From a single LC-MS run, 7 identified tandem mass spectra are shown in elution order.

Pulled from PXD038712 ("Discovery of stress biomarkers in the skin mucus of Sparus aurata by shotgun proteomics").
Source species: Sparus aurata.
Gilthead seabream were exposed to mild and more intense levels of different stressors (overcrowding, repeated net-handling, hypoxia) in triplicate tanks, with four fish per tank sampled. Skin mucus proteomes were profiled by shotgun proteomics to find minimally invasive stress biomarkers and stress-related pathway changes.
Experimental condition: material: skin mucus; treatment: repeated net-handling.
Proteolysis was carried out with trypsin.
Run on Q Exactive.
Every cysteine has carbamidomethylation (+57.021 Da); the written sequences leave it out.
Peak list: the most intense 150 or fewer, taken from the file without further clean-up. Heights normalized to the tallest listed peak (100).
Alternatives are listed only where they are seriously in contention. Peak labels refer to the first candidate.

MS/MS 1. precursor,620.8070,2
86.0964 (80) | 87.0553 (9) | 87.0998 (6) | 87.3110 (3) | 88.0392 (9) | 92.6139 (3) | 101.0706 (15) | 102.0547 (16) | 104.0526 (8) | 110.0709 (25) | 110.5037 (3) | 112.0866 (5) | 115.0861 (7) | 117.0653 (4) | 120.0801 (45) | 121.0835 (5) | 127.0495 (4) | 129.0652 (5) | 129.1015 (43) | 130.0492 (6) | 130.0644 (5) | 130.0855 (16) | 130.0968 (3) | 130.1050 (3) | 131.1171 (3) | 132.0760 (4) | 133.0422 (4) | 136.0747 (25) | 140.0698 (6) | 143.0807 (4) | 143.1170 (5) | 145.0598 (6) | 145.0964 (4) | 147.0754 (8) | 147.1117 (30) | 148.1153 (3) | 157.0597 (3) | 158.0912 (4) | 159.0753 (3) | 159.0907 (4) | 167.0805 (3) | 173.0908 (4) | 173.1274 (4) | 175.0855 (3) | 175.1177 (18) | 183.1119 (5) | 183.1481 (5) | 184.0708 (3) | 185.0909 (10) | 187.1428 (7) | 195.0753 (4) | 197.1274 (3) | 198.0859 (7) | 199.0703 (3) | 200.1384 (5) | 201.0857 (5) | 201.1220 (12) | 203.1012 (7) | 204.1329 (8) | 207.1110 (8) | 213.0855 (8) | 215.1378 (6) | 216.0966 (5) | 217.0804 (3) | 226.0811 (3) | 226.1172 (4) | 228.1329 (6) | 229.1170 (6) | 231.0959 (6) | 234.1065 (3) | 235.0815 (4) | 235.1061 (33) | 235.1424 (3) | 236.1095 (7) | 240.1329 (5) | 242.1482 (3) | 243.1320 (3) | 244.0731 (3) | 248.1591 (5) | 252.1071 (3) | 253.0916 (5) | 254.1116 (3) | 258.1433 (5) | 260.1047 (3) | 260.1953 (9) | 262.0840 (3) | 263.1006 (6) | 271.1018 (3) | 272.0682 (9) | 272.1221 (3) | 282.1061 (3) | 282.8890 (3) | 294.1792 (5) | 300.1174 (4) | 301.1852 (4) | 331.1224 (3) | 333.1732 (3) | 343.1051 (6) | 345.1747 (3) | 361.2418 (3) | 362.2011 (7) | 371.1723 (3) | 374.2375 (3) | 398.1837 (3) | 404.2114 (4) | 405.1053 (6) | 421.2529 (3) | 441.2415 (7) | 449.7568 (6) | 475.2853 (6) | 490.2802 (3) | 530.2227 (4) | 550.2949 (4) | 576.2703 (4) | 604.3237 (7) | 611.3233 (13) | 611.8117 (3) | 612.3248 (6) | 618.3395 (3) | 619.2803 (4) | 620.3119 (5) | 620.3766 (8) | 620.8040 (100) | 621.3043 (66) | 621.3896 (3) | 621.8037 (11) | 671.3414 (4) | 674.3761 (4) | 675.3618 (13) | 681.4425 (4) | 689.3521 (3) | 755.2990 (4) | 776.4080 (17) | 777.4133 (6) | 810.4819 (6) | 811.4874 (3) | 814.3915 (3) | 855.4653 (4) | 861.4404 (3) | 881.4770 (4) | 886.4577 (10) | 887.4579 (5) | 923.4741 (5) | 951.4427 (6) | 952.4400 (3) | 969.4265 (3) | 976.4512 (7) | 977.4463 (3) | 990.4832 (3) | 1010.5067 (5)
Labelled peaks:
147.1117 y1
248.1591 y2
362.2011 y3
475.2853 y4
604.3237 y5
675.3618 y6
776.4080 y7
923.4741 y8
1010.5067 y9
231.0959 b2
129.1015 y1-H2O
130.0855 y1-NH3
345.1747 y3-NH3
213.0855 b2-H2O
300.1174 b3-H2O
102.0547 a1
203.1012 a2
620.8040 precursor 2+
86.0964 immonium L/I
87.0553 immonium N
120.0801 immonium F
87.0998 immonium L/I isotope
121.0835 immonium F isotope
148.1153 y1 isotope
621.3043 precursor 2+ isotope
621.8037 precursor 2+ 2nd isotope
777.4133 y7 isotope
Top candidate: ETSFTAELNTK [0.99]
Modified residues: none | Chemical formula: C53H85N13O21 | Error: +0.9 ppm | Source protein: Golgin A4 (GOLGA4, A0A671YR02) | Species: Sparus aurata

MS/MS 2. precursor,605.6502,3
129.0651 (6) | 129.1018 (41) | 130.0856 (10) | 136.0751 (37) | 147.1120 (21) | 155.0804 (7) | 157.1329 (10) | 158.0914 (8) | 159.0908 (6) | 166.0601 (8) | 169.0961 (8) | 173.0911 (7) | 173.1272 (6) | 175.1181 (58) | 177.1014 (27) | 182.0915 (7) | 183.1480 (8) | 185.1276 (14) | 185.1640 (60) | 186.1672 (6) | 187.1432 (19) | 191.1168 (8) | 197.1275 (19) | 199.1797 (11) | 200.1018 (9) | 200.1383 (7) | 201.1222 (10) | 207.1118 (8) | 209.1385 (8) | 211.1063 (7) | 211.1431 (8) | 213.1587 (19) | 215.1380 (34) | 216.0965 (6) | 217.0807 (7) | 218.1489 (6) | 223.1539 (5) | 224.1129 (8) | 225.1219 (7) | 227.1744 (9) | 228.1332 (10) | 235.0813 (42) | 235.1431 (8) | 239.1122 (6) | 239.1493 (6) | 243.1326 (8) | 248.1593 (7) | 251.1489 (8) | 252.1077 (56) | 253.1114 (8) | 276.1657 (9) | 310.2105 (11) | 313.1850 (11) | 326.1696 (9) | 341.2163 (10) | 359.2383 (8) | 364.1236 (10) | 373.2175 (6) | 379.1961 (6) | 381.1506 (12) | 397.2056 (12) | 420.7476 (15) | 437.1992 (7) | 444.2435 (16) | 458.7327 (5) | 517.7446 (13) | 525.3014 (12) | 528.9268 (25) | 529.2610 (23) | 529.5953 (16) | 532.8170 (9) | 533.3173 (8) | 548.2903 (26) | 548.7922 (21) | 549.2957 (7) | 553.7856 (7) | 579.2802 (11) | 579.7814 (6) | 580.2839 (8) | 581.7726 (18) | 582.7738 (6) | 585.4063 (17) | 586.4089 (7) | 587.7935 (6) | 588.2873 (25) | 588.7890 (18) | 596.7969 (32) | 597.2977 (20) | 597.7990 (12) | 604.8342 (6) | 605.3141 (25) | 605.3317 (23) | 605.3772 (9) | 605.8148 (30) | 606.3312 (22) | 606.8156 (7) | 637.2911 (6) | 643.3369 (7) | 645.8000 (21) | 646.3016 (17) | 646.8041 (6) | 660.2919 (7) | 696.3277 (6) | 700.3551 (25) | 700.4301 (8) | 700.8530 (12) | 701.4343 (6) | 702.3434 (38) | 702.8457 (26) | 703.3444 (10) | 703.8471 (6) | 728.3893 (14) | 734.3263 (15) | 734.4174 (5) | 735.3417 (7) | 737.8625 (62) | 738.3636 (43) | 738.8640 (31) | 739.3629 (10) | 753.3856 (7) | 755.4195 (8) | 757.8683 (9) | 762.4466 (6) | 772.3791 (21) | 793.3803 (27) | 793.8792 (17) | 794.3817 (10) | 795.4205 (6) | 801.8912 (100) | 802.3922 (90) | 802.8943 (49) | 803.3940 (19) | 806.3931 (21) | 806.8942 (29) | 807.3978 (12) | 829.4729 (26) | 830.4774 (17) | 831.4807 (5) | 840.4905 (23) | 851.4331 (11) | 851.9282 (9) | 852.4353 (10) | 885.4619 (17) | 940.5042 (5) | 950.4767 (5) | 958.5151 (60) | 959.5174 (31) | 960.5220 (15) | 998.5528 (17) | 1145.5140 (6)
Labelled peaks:
175.1181 y1
437.1992 y3
734.3263 y6
517.7446 y9 2+
581.7726 y10 2+
645.8000 y11 2+
702.3434 y12 2+
737.8625 y13 2+
801.8912 y14 2+
851.4331 y15 2+
213.1587 b2
341.2163 b3
158.0914 y1-NH3
1145.5140 y10-NH3
637.2911 y11-NH3 2+
793.3803 y14-NH3 2+
185.1640 a2
313.1850 int QAL
186.1672 a2 isotope
646.3016 y11 2+ isotope
646.8041 y11 2+ 2nd isotope
702.8457 y12 2+ isotope
703.3444 y12 2+ 2nd isotope
703.8471 y12 2+ 3rd isotope
738.3636 y13 2+ isotope
738.8640 y13 2+ 2nd isotope
739.3629 y13 2+ 3rd isotope
793.8792 y14-NH3 2+ isotope
794.3817 y14-NH3 2+ 2nd isotope
802.3922 y14 2+ isotope
802.8943 y14 2+ 2nd isotope
803.3940 y14 2+ 3rd isotope
851.9282 y15 2+ isotope
852.4353 y15 2+ 2nd isotope
Top candidate: LVQALQQSGRPAEMMR [0.99]
Modified residues: none | Chemical formula: C75H131N25O23S2 | Error: -0.2 ppm | Source protein: Thymidylate kinase (DTYMK, A0A671VTC9) | Species: Sparus aurata

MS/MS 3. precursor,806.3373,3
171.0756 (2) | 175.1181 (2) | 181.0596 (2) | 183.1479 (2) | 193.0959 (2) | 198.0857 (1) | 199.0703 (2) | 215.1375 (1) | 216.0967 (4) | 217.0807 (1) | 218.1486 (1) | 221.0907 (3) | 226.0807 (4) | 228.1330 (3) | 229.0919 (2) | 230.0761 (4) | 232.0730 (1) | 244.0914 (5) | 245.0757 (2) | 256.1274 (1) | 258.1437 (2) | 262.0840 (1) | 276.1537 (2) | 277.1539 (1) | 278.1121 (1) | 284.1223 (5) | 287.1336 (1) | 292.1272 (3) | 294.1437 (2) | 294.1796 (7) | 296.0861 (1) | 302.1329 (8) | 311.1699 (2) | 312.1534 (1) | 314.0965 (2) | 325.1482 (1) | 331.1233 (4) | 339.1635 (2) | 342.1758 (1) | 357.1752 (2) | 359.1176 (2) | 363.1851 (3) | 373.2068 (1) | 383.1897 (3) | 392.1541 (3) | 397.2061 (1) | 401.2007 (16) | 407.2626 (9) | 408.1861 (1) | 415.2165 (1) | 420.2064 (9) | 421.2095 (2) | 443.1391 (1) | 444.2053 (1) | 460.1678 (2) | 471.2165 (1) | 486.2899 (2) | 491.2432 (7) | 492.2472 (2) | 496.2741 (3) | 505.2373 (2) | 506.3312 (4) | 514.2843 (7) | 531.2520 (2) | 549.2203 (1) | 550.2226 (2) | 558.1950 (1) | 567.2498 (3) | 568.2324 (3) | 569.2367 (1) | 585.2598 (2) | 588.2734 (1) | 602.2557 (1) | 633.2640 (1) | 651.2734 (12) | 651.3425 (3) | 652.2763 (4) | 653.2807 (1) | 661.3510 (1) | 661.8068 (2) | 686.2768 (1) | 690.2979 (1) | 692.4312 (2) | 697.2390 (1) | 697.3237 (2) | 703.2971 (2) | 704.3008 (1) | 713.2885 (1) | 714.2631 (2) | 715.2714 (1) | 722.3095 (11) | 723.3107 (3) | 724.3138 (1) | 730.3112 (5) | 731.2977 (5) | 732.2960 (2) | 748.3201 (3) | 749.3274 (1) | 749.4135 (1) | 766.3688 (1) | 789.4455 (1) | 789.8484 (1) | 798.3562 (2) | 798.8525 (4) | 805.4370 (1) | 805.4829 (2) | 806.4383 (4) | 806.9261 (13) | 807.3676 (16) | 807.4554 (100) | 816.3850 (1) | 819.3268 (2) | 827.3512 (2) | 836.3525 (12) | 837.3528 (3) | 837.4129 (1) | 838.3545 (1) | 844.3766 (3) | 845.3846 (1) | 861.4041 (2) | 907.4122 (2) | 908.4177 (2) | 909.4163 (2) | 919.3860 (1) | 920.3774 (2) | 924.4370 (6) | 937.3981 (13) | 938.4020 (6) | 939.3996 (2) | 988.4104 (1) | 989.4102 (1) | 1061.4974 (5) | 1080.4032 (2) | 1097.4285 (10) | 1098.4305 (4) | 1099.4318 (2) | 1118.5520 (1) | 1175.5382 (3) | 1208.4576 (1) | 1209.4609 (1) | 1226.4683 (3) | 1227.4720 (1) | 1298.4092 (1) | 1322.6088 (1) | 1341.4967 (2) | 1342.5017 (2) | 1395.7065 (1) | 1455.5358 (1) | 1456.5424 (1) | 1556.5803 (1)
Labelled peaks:
276.1537 y2
363.1851 y3
420.2064 y4
491.2432 y5
651.2734 y6
722.3095 y7
836.3525 y8
937.3981 y9
1097.4285 y10
549.2203 y10 2+
1226.4683 y11
1341.4967 y12
1455.5358 y13
1556.5803 y14
244.0914 b2
357.1752 b3
471.2165 b4
585.2598 b5
748.3201 b6
861.4041 b7
258.1437 y2-H2O
633.2640 y6-H2O
819.3268 y8-NH3
919.3860 y9-H2O
920.3774 y9-NH3
1080.4032 y10-NH3
1208.4576 y11-H2O
226.0807 b2-H2O
339.1635 b3-H2O
567.2498 b5-H2O
568.2324 b5-NH3
730.3112 b6-H2O
731.2977 b6-NH3
844.3766 b7-NH3
216.0967 a2
199.0703 int SE-H2O
215.1375 int LT
217.0807 int SE
228.1330 int NL
229.0919 int NN
230.0761 int ND
232.0730 int AC
245.0757 int DE
262.0840 int CT
277.1539 int YL
278.1121 int NY
287.1336 int TNA
331.1233 int TND
342.1758 int NLN
359.1176 int NDE
392.1541 int NNY
444.2053 int LTND
460.1678 int TNDE
505.2373 int LNNY
421.2095 y4 isotope
492.2472 y5 isotope
569.2367 b5-NH3 isotope
652.2763 y6 isotope
653.2807 y6 2nd isotope
723.3107 y7 isotope
724.3138 y7 2nd isotope
732.2960 b6-NH3 isotope
749.3274 b6 isotope
837.3528 y8 isotope
838.3545 y8 2nd isotope
845.3846 b7-NH3 isotope
938.4020 y9 isotope
939.3996 y9 2nd isotope
1098.4305 y10 isotope
1099.4318 y10 2nd isotope
1209.4609 y11-H2O isotope
1227.4720 y11 isotope
1342.5017 y12 isotope
1456.5424 y13 isotope
Top candidate: ENLNNYLTNDECTNACAGSEK [0.99]
Modified residues: only the fixed ones | Chemical formula: C95H149N29O41S2 | Error: -0.3 ppm | Source protein: Serine peptidase inhibitor, Kunitz type 1 a (spint1a, A0A671XD07) | Species: Sparus aurata

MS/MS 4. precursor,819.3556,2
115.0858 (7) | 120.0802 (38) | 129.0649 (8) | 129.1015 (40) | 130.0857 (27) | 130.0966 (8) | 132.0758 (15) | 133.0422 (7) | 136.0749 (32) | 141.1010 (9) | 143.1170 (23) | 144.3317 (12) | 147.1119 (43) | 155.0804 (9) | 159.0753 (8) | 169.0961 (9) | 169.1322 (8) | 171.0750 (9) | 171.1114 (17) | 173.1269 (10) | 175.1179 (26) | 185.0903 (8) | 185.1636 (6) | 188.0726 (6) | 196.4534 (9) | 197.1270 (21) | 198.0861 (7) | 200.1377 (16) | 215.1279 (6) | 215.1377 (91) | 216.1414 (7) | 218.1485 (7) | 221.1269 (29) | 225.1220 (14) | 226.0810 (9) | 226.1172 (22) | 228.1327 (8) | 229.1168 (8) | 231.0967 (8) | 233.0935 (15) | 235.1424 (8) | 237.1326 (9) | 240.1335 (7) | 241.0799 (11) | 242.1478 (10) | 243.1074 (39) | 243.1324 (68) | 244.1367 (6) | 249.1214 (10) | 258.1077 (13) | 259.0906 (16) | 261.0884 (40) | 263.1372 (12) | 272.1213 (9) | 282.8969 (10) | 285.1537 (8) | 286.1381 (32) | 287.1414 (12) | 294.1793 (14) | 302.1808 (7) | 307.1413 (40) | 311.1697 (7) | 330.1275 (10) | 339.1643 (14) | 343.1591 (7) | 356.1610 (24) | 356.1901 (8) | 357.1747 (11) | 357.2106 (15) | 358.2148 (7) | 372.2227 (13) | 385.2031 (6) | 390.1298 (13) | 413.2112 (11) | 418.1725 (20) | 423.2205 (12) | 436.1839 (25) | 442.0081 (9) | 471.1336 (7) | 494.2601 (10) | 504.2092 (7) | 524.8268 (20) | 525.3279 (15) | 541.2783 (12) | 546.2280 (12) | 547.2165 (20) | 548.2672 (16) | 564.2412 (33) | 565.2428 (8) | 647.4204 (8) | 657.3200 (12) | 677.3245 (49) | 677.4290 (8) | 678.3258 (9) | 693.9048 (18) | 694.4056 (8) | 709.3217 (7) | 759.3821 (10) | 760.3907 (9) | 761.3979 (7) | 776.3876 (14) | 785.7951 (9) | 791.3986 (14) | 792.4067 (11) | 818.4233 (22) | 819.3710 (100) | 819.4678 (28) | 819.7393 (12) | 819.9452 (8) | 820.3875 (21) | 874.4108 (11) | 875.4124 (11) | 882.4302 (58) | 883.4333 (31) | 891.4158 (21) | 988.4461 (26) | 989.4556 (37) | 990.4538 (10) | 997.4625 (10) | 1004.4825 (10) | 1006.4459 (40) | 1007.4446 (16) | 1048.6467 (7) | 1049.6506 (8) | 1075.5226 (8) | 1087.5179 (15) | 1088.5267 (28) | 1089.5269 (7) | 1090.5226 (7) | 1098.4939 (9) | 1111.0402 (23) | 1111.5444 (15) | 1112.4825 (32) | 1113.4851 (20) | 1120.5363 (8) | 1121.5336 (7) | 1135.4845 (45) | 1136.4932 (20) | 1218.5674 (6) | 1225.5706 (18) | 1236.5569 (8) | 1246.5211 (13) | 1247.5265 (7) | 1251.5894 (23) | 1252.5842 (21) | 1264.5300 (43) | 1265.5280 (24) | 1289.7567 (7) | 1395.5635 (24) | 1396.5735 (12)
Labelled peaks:
147.1119 y1
307.1413 y2
436.1839 y3
564.2412 y4
677.3245 y5
776.3876 y6
891.4158 y7
1006.4459 y8
1135.4845 y9
1264.5300 y10
1395.5635 y11
243.1324 b2
129.1015 y1-H2O
130.0857 y1-NH3
418.1725 y3-H2O
546.2280 y4-H2O
547.2165 y4-NH3
1246.5211 y10-H2O
225.1220 b2-H2O
356.1610 b3-H2O
215.1377 a2
330.1275 int DDV
390.1298 int MEE
133.0422 immonium C(cam)
216.1414 a2 isotope
244.1367 b2 isotope
565.2428 y4 isotope
678.3258 y5 isotope
1007.4446 y8 isotope
1136.4932 y9 isotope
1247.5265 y10-H2O isotope
1265.5280 y10 isotope
1396.5735 y11 isotope
Top candidate: ELMEEDDVLQECK [0.99]
Modified residues: only the fixed ones | Chemical formula: C66H108N16O28S2 | Error: +0.4 ppm | Source protein: Protein phosphatase 6, regulatory subunit 2a (PPP6R2, A0A671Y9Z8) | Species: Sparus aurata

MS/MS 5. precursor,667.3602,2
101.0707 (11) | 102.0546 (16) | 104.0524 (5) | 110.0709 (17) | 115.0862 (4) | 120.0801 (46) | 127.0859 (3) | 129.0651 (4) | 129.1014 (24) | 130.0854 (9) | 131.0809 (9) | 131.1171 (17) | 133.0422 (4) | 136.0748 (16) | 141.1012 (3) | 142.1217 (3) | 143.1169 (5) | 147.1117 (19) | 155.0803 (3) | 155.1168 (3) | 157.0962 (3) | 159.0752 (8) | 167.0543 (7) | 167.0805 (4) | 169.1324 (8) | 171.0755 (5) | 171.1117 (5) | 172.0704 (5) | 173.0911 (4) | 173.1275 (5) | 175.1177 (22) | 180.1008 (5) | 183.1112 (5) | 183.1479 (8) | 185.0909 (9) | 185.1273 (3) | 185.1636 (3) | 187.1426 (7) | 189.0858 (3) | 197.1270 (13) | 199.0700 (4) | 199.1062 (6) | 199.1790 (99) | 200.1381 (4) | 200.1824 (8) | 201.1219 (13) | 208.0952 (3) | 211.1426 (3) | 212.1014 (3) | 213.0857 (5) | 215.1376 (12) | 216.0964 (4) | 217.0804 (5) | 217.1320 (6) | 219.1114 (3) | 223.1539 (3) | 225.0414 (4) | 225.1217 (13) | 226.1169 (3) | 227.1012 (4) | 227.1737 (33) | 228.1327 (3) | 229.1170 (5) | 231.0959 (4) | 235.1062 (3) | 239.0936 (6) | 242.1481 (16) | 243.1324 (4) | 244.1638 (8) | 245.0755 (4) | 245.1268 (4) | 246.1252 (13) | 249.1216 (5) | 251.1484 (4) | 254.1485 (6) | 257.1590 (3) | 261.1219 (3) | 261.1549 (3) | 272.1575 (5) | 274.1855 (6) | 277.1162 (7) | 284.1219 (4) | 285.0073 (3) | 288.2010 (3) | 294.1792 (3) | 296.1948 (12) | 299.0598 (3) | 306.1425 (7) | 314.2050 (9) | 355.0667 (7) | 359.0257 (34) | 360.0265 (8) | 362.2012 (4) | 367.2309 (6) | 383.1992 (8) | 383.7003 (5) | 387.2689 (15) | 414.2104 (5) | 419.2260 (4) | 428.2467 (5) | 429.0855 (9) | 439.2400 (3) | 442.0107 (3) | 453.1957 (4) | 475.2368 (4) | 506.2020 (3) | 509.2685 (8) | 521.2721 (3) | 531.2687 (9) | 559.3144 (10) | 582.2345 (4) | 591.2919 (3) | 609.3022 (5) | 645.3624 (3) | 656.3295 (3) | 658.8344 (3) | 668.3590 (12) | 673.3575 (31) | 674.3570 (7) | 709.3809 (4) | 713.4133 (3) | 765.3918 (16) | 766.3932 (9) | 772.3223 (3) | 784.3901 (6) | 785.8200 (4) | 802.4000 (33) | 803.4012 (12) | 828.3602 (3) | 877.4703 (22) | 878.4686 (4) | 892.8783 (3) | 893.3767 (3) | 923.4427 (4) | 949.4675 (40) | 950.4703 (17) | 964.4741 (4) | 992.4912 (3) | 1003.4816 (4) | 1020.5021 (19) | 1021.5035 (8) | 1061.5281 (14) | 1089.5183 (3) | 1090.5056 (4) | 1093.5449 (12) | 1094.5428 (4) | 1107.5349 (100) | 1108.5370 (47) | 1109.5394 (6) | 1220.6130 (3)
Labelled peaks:
175.1177 y1
274.1855 y2
387.2689 y3
559.3144 y5
673.3575 y6
802.4000 y7
949.4675 y8
475.2368 y8 2+
1020.5021 y9
1107.5349 y10
1220.6130 y11
227.1737 b2
314.2050 b3
257.1590 y2-NH3
656.3295 y6-NH3
784.3901 y7-H2O
1003.4816 y9-NH3
1089.5183 y10-H2O
1090.5056 y10-NH3
296.1948 b3-H2O
367.2309 b4-H2O
199.1790 a2
658.8344 precursor-NH3 2+
131.0809 int SA-CO
159.0752 int SA
172.0704 int NG
173.1275 int IS-CO
183.1112 int IS-H2O
201.1219 int IS
219.1114 int AF
229.1170 int DI
249.1216 int FE-CO
254.1485 int ISA-H2O
272.1575 int ISA
277.1162 int FE
306.1425 int SAF
419.2260 int ISAF
102.0546 immonium E
120.0801 immonium F
200.1824 a2 isotope
674.3570 y6 isotope
803.4012 y7 isotope
950.4703 y8 isotope
1021.5035 y9 isotope
1108.5370 y10 isotope
1109.5394 y10 2nd isotope
Top candidate: LISAFENGDIVR [0.99]
Modified residues: none | Chemical formula: C59H96N16O19 | Error: +1.6 ppm | Source protein: N-acetylneuraminate lyase (npl, A0A671X4G8) | Species: Sparus aurata

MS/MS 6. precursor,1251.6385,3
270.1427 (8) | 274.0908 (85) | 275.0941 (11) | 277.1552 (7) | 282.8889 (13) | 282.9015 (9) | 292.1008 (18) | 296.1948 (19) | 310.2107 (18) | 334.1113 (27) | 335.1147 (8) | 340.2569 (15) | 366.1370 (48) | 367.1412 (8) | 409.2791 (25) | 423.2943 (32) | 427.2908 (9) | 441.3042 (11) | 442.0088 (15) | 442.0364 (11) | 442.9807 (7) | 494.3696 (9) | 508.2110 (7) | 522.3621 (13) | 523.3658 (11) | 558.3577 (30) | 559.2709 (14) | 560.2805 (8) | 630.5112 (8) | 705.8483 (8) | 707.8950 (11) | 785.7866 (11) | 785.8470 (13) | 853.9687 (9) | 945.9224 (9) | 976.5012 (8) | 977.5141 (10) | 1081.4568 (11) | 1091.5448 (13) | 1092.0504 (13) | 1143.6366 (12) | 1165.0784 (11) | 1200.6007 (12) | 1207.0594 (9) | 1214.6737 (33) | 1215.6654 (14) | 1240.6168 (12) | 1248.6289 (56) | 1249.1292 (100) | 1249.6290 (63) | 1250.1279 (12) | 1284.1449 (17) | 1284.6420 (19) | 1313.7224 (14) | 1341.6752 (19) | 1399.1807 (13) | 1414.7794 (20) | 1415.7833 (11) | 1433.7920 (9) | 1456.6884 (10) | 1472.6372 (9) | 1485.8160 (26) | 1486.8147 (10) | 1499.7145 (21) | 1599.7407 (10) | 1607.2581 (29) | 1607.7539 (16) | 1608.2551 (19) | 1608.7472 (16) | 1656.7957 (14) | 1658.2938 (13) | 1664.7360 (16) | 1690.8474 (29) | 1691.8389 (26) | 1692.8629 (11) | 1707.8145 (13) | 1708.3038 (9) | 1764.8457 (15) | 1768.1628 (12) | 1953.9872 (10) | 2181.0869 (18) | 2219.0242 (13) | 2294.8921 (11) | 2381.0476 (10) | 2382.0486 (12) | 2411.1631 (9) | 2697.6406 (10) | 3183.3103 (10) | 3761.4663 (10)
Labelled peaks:
558.3577 y5
1143.6366 y10
1214.6737 y11
1313.7224 y12
1414.7794 y13
707.8950 y13 2+
1485.8160 y14
976.5012 y18 2+
2181.0869 y20
1248.6289 y23 2+
1284.1449 y24 2+
1607.2581 y30 2+
1656.7957 y31 2+
340.2569 b3
441.3042 b4
423.2943 b4-H2O
522.3621 b5-H2O
427.2908 int ILTV
1249.1292 y23 2+ isotope
1249.6290 y23 2+ 2nd isotope
1250.1279 y23 2+ 3rd isotope
1284.6420 y24 2+ isotope
1415.7833 y13 isotope
1486.8147 y14 isotope
1607.7539 y30 2+ isotope
1608.2551 y30 2+ 2nd isotope
1608.7472 y30 2+ 3rd isotope
Top candidate: IILTVTDSNDNAPAFTQSSYEATVAENKVDAQIVK [0.90]
Modified residues: none | Chemical formula: C163H262N42O59 | Error: +3.8 ppm | Source protein: Cadherin-1 (CDH1, A0A0E3DBY0) | Species: Sparus aurata

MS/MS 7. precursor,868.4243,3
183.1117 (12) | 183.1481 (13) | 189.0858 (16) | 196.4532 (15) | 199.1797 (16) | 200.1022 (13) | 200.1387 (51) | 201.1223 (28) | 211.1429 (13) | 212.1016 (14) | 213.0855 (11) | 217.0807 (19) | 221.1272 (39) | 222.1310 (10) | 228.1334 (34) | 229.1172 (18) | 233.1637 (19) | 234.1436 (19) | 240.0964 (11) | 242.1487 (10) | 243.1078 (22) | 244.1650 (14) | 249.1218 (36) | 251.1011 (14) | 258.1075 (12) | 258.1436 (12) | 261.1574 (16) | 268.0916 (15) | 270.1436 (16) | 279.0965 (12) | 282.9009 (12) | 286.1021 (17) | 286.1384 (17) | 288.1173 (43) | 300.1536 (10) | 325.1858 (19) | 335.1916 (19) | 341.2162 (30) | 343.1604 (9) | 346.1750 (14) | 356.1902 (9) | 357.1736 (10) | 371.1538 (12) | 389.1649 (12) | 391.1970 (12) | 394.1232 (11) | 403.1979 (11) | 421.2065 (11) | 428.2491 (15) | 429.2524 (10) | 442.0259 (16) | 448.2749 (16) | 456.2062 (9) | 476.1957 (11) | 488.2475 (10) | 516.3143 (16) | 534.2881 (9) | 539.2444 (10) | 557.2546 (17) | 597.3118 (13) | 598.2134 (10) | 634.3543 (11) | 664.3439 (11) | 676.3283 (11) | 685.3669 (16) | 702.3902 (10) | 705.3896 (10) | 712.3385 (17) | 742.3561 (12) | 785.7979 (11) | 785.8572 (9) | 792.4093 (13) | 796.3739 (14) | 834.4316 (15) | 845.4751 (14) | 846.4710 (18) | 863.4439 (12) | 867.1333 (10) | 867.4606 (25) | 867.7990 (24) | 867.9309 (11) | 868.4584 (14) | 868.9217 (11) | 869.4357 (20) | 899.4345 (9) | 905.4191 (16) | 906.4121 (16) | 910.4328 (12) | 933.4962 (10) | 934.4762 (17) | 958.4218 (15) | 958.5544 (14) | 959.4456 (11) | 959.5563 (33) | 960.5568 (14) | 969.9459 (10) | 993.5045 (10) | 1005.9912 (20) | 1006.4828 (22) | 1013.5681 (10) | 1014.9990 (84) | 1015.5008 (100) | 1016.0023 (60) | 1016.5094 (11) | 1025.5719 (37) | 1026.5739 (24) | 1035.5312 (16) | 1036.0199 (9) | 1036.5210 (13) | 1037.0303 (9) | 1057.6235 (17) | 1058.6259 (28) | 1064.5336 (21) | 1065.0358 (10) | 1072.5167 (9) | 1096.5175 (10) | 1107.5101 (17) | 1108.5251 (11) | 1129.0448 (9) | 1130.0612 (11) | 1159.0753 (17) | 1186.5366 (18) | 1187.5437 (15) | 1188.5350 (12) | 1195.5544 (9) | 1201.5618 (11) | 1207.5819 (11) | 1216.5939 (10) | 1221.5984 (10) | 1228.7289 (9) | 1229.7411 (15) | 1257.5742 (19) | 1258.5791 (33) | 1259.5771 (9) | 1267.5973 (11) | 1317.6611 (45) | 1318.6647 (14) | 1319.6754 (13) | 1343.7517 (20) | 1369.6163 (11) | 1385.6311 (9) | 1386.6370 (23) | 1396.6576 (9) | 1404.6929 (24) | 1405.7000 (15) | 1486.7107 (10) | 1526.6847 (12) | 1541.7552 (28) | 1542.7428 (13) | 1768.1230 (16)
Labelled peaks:
234.1436 y2
335.1916 y3
448.2749 y4
634.3543 y5
705.3896 y6
834.4316 y7
933.4962 y8
1317.6611 y12
1404.6929 y13
1541.7552 y14
1014.9990 y18 2+
1064.5336 y19 2+
288.1173 b3
389.1649 b4
476.1957 b5
899.4345 b9
1005.9912 y18-H2O 2+
1207.5819 y22-NH3 2+
371.1538 b4-H2O
557.2546 b6-H2O
300.1536 int AEV
325.1858 int PLN
343.1604 int SPSA
488.2475 int PLNY
712.3385 int PLNYHS
1015.5008 y18 2+ isotope
1016.0023 y18 2+ 2nd isotope
1016.5094 y18 2+ 3rd isotope
1065.0358 y19 2+ isotope
1318.6647 y12 isotope
1319.6754 y12 2nd isotope
1405.7000 y13 isotope
Top candidate: TADTSVPLNYHSPSAEVEAWLTSK [0.99]
Modified residues: none | Chemical formula: C115H175N29O40 | Error: -1.6 ppm | Source protein: EPS8 signaling adaptor L1a (eps8l1a, A0A671W900) | Species: Sparus aurata
Likely interfering peptide: NLYDGLVLTEVQIQK, 2+, precursor 866.98. Ions: b2 228.1334, b3 391.1970, y4 516.3143, b6 676.3283, y8 958.5544, y9 1057.6235